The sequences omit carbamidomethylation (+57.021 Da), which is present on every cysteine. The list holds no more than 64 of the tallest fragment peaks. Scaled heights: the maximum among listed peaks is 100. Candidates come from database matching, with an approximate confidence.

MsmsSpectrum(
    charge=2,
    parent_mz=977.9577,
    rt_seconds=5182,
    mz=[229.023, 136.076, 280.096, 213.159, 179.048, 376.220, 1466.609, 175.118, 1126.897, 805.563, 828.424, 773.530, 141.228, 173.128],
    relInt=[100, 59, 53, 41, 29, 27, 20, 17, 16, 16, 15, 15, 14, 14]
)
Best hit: VLYLSAFTSKDEGTYTC
Match confidence: very likely
Modified residues: only the fixed ones; Formula: C87H131N19O30S; Calculated mass: 1953.9030 Da; Error: -1.1 ppm; Matched intensity: 53%; Bonds covered: 5 of 16; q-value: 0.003; Specificity: one end was not made by the enzyme; Residues whose order the peaks leave open: V1-L2, S5-Y15
Annotation: y1 (179.048); y2 (280.096); y13 (1466.609); b2 (213.159); b3 (376.220); Y immonium (136.076)

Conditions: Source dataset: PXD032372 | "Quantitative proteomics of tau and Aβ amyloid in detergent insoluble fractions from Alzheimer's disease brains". The sample originates from Homo sapiens. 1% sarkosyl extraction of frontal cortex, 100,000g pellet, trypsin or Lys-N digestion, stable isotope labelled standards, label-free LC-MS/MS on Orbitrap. Proteins were digested with trypsin. Which instrument and fragmentation? Orbitrap Eclipse and HCD.